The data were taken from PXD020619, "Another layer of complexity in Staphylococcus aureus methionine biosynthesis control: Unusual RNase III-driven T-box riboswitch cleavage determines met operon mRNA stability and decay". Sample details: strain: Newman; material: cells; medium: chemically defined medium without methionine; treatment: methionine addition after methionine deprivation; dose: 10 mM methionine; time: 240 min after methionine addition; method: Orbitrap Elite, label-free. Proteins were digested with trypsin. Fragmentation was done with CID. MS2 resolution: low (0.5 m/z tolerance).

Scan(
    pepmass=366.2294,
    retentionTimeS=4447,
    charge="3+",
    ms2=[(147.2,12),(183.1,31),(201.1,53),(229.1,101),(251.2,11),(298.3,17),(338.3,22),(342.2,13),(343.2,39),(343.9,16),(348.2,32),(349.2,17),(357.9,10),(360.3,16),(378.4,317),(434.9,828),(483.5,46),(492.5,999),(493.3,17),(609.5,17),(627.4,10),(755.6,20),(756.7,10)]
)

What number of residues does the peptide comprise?
The peptide is 9 residues long.

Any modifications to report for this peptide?
No, none.

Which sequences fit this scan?
IDIPLRIEK [almost certain]

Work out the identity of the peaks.
201.1 a(2), 229.1 b(2), 378.4 y(6)(2+), 434.9 y(7)(2+), 483.5 y(8)-18(2+), 492.5 y(8)(2+), 755.6 y(6), 756.7 y(6) M+1

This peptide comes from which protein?
Serine/threonine-protein kinase PrkC (prkC, A6QGC0), residues 631 to 639.

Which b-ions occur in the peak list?
b2.

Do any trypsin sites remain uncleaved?
Uncut after R6; total 1.